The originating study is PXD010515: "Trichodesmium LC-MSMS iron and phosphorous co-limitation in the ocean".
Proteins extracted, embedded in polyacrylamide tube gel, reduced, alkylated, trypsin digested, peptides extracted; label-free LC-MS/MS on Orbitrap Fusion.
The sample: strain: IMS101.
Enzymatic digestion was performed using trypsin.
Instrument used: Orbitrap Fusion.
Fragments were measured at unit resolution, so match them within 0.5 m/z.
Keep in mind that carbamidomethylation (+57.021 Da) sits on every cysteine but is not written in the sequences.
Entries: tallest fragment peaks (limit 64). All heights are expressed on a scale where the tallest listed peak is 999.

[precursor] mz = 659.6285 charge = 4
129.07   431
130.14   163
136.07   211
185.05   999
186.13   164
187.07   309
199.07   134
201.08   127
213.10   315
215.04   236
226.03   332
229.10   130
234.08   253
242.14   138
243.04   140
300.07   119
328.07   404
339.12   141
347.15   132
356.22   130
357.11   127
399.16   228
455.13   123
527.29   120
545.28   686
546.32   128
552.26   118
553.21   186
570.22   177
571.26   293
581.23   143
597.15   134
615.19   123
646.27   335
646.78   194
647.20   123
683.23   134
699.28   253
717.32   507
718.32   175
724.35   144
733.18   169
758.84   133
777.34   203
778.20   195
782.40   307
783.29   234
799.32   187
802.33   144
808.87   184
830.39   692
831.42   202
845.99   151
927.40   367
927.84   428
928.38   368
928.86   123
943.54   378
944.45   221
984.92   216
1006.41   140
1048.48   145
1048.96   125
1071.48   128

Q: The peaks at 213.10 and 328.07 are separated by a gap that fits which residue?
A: Gap of 114.97 observed, consistent with residue mass 115.03 for aspartate (D).

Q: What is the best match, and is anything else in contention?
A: VIDVLKNPQLAEEDKILATPTLSK - almost certain

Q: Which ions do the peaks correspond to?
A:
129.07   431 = y1-H2O
130.14   163 = n/a
136.07   211 = n/a
185.05   999 = a2
186.13   164 = n/a
187.07   309 = n/a
199.07   134 = n/a
201.08   127 = n/a
213.10   315 = b2
215.04   236 = n/a
226.03   332 = n/a
229.10   130 = n/a
234.08   253 = y2
242.14   138 = n/a
243.04   140 = n/a
300.07   119 = a3
328.07   404 = b3
339.12   141 = n/a
347.15   132 = y3
356.22   130 = n/a
357.11   127 = n/a
399.16   228 = a4
455.13   123 = n/a
527.29   120 = y5-H2O
545.28   686 = y5
546.32   128 = y5+i
552.26   118 = n/a
553.21   186 = n/a
570.22   177 = n/a
571.26   293 = n/a
581.23   143 = n/a
597.15   134 = n/a
615.19   123 = n/a
646.27   335 = y6
646.78   194 = n/a
647.20   123 = n/a
683.23   134 = n/a
699.28   253 = n/a
717.32   507 = y7
718.32   175 = y7+i
724.35   144 = n/a
733.18   169 = n/a
758.84   133 = y14²⁺
777.34   203 = n/a
778.20   195 = n/a
782.40   307 = b7
783.29   234 = n/a
799.32   187 = n/a
802.33   144 = n/a
808.87   184 = n/a
830.39   692 = y8
831.42   202 = y8+i
845.99   151 = n/a
927.40   367 = n/a
927.84   428 = y17²⁺
928.38   368 = n/a
928.86   123 = n/a
943.54   378 = y9
944.45   221 = y9+i
984.92   216 = y18²⁺
1006.41   140 = n/a
1048.48   145 = y19²⁺
1048.96   125 = n/a
1071.48   128 = y10